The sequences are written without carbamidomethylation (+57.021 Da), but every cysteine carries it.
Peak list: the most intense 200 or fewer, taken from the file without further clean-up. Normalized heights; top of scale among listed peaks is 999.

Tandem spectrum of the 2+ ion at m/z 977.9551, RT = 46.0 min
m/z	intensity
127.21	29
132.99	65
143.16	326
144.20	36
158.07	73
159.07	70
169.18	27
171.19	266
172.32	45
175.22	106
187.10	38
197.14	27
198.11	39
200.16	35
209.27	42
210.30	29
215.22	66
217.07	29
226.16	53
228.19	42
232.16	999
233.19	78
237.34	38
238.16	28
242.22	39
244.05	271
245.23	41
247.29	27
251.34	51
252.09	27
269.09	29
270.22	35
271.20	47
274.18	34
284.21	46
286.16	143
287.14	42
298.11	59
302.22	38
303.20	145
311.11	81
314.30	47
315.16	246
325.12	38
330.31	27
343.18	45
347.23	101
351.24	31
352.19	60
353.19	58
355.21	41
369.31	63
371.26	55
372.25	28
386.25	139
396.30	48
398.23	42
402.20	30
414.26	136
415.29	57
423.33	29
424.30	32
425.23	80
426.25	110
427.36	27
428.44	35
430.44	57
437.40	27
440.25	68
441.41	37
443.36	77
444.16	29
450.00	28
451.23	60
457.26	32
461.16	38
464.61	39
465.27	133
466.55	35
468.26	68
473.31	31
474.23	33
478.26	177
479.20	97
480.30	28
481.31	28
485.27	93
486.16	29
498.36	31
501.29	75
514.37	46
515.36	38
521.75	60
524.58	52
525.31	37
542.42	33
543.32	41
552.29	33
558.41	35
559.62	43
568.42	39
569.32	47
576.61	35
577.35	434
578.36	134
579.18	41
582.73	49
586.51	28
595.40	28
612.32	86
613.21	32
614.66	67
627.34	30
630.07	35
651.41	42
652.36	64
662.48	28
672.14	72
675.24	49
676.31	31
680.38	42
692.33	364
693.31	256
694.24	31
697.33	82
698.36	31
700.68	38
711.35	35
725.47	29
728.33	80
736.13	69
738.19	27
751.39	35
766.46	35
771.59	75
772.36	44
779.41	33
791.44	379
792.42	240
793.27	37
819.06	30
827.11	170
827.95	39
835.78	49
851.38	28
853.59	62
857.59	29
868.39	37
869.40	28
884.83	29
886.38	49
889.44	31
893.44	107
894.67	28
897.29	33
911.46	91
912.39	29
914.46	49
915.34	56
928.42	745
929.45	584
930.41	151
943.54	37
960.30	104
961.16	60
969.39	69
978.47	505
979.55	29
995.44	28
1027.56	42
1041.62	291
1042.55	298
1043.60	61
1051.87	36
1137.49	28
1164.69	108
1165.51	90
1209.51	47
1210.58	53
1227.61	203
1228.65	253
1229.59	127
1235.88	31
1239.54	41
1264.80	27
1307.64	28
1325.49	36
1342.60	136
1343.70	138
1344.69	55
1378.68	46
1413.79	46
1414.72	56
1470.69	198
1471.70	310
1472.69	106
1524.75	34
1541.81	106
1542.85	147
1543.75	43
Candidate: AVDQAGADWIHVDVMDGR - 0.99
Chemical formula: C83H127N25O28S | Share of listed intensity explained: 40% | Source protein: Ribulose-phosphate 3-epimerase (rpe, A0A2P7EG41) | Observed mass: 1953.896 Da
Identified fragments:
m/z 175.22: y1 +R
m/z 232.16: y2 +G
m/z 347.23: y3 +D
m/z 478.26: y4 +M
m/z 577.35: y5 +V
m/z 692.33: y6 +D
m/z 791.44: y7 +V
m/z 928.42: y8 +H
m/z 1041.62: y9 +I
m/z 1227.61: y10 +W
m/z 1342.60: y11 +D
m/z 1470.69: y13 +GA
m/z 1541.81: y14 +A
m/z 171.19: b2 +AV
m/z 286.16: b3 +D
m/z 414.26: b4 +Q
m/z 485.27: b5 +A
m/z 728.33: b8 +GAD
m/z 914.46: b9 +W
m/z 1027.56: b10 +I
m/z 1164.69: b11 +H
m/z 1378.68: b13 +VD
m/z 461.16: y4-NH3
m/z 911.46: y8-NH3
m/z 1210.58: y10-NH3
m/z 1524.75: y14-NH3
m/z 396.30: b4-H2O
m/z 468.26: b5-NH3
m/z 525.31: b6-NH3
m/z 595.40: b7-H2O
m/z 711.35: b8-NH3
m/z 143.16: a2
m/z 386.25: a4
m/z 457.26: a5
m/z 486.16: b5 isotope
m/z 578.36: y5 isotope
m/z 792.42: y7 isotope
m/z 912.39: y8-NH3 isotope
m/z 1165.51: b11 isotope
m/z 1343.70: y11 isotope

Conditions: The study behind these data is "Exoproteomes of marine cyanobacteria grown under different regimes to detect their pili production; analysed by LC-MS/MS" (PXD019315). This sample is of Synechococcus sp. origin. Conditions of this sample: strain: WH7803; genotype: wild type; medium: ASW medium. Protein cleavage by trypsin. Tandem mass spectra were obtained on Orbitrap Fusion by means of HCD fragmentation. Fragments were measured at unit resolution, so match them within 0.5 m/z.